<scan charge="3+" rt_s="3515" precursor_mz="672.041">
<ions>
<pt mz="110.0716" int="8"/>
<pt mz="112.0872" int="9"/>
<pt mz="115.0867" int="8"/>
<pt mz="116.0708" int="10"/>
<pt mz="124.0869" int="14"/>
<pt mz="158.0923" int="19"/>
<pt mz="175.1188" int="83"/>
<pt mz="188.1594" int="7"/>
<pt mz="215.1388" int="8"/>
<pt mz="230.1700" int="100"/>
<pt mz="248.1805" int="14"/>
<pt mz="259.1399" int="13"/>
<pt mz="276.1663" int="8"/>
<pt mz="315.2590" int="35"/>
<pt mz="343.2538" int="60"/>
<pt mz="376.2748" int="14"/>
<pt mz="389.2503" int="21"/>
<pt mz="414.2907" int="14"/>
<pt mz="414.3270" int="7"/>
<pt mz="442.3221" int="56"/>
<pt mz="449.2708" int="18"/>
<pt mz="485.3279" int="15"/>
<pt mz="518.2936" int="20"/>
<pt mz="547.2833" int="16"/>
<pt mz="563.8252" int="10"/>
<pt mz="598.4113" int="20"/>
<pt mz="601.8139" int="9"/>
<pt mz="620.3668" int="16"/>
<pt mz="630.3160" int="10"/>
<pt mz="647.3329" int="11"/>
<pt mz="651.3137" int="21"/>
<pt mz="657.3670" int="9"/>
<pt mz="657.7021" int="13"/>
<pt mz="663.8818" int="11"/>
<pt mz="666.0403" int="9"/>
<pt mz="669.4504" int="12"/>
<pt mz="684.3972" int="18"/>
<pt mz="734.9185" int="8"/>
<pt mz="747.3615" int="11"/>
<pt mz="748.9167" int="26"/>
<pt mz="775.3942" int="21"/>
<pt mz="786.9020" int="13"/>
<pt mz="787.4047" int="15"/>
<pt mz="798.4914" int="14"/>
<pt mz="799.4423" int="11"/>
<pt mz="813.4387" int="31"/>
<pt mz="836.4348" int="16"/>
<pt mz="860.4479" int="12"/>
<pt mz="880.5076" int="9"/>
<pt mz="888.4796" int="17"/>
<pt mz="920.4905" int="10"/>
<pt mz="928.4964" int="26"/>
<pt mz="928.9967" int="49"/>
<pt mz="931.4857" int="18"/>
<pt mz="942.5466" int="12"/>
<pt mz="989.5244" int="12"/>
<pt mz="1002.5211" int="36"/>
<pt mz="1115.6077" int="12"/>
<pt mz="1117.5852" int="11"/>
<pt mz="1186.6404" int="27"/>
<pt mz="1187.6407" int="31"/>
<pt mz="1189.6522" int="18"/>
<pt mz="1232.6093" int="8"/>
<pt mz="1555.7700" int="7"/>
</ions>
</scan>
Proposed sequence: [+229.1629]-LVPSRDQTLQEELTR (very high, 99%)
Mods: a TMT 6/10/11-plex tag on the N-terminus | Theoretical neutral mass: 2013.1058 Da | Matched intensity: 58% | Cleavages seen: 12 of 14 | Residues the ladder does not order: P3-R5
Peak assignments:
immonium R-NH3	112.0872
y1-NH3	158.0923
y1	175.1188
internal TL	215.1388
tag ion	230.1700
y2-NH3	259.1399
y2	276.1663
a1	315.2590
b1	343.2538
y3	389.2503
a2	414.3270
b2	442.3221
b6 2+	449.2708
y4	518.2936
b8 2+	563.8252
b9 2+	620.3668
y5	647.3329
p-H2O 3+	666.0403
b10 2+	684.3972
b11 2+	748.9167
y6	775.3942
y13 2+	786.9020
y13 2+ 13C	787.4047
b12 2+	813.4387
y14 2+	836.4348
b6-NH3	880.5076
y7	888.4796
y8	989.5244
y9	1117.5852
y10	1232.6093
y13-NH3	1555.7700

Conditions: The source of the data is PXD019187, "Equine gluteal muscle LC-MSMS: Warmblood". organism=Equus caballus. Recorded for this sample: strain: Warmblood; material: gluteus medius muscle; mixed groups: myofibrillar myopathy and control horses in one TMT10 set; extract: RIPA buffer protein extract, tryptic peptides. Proteolytic enzyme: trypsin. MS/MS acquired on Q Exactive HF.